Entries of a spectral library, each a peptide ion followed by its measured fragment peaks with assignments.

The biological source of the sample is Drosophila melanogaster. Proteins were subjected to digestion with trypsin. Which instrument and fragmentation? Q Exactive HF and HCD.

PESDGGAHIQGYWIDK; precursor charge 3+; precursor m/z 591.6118
126.2106=127,
129.1024=999 y1-H2O,
130.0648=173,
130.0864=501 y1-NH3,
136.0755=427 imm(Y),
141.1022=101,
147.1130=679 y1,
159.0915=576 imm(W),
169.0966=104,
169.1334=107,
175.1185=481,
185.1649=140,
199.1078=887 a2,
213.1573=105,
215.1387=584,
227.1023=566 b2,
234.1442=118,
243.1332=332,
252.1068=132,
262.1394=744 y2,
375.2211=229 y3,
376.1524=124 b8^2+,
377.2008=96,
412.6866=422,
426.1338=130,
426.2089=118,
452.6855=149,
461.1960=169,
469.7077=311,
525.2193=342,
526.2115=108,
534.2366=169,
534.7311=95,
561.2986=132 y4,
572.2836=505,
573.2772=168,
582.2590=103,
582.7574=110,
610.2976=107,
656.4028=95,
687.3098=675,
697.3119=129,
714.3124=124,
724.8631=112,
731.3990=160,
751.3070=122 b8,
773.8681=339 y14^2+,
781.3878=153 y6,
810.3804=111,
824.3707=345,
829.8786=104 y15-NH3^2+,
838.3872=99 y15^2+,
838.8975=118,
890.4229=115,
892.4235=333 y7-NH3,
909.4398=126 y7,
922.3907=98,
938.4126=402,
997.5016=285,
1022.5253=170 y8,
1067.4861=103,
1704.2660=145,
1704.7494=410,
1705.4200=98
Match confidence: 99%

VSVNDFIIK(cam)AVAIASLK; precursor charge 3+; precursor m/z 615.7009
129.1023=94 y1-H2O,
130.0860=96 y1-NH3,
135.8854=71,
147.1125=202 y1,
147.5177=46,
155.8473=47,
159.0645=87,
159.1126=570 a2,
169.0968=79 b2-H2O,
175.1189=59,
183.7473=43,
186.1239=59,
186.8749=54,
187.1082=368 b2,
230.0782=64 ND internal,
246.1337=497,
258.1702=999,
260.1971=98 y2,
261.1549=62,
263.0996=66,
268.1674=54 b3-H2O,
274.4009=76,
282.1786=56,
302.7495=104,
302.7825=66,
321.2582=55,
329.1450=192 VND internal,
347.2314=66 y3,
356.2914=76,
360.1664=975,
376.1804=51,
377.1428=263 NDF internal,
407.2608=61,
418.2655=103 y4,
442.3418=100,
478.2759=84,
490.2299=77 NDFI internal,
535.8504=97 y10^2+,
577.3514=58,
592.3906=55 y11^2+,
602.3837=190 y6,
665.9235=224 y12^2+,
701.4579=171 y7,
757.7563=69,
772.4969=367 y8,
780.4597=120 y14^2+,
780.9607=221 y14^2+ iso1,
805.4528=91,
829.9890=80 y15^2+,
830.5055=61,
873.5087=96 y16^2+,
918.5399=189,
957.6132=352 y9,
958.5972=79,
1070.6926=438 y10,
1128.6483=52,
1183.7727=81 y11,
1292.6317=56,
1577.6442=59
Match confidence: 90%